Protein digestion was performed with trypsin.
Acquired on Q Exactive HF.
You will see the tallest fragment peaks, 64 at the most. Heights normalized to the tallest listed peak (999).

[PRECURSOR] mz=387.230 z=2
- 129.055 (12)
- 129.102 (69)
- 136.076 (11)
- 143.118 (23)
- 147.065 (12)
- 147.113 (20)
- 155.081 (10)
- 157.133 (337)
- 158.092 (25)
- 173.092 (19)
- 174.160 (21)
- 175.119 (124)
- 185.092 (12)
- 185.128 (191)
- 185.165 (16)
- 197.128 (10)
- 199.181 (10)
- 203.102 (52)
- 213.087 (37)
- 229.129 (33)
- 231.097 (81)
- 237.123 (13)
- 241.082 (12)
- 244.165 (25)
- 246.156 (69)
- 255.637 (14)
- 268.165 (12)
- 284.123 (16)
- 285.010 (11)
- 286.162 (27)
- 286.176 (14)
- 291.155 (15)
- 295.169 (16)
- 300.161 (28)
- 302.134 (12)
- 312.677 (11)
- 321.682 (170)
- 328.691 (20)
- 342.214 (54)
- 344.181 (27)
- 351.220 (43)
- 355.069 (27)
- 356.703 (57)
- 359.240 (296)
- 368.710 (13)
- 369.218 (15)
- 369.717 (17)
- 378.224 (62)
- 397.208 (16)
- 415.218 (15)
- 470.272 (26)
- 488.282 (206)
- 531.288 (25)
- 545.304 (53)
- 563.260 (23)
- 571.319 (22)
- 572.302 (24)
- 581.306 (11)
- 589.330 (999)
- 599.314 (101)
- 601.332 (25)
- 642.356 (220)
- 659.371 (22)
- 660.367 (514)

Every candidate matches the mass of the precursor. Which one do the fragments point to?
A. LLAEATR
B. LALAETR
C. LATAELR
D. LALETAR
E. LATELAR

Best fit: E

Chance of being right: 0.99
Assignments: internal AT-H2O 155.081; a2 157.133; y1-NH3 158.092; internal AT 173.092; y1 175.119; b2 185.128; internal TE-CO 203.102; internal TE-H2O 213.087; y2-NH3 229.129; internal TE 231.097; y2 246.156; b3-H2O 268.165; internal ATE-H2O 284.123; y5-H2O++ 286.162; b3 286.176; y5++ 295.169; internal ATE 302.134; y6-H2O++ 321.682; y3-NH3 342.214; internal TEL 344.181; y3 359.240; precursor-H2O++ 378.224; b4-H2O 397.208; b4 415.218; y4-H2O 470.272; y4 488.282; y5-H2O 571.319; y5-NH3 572.302; y5 589.330; y6-H2O 642.356; y6 660.367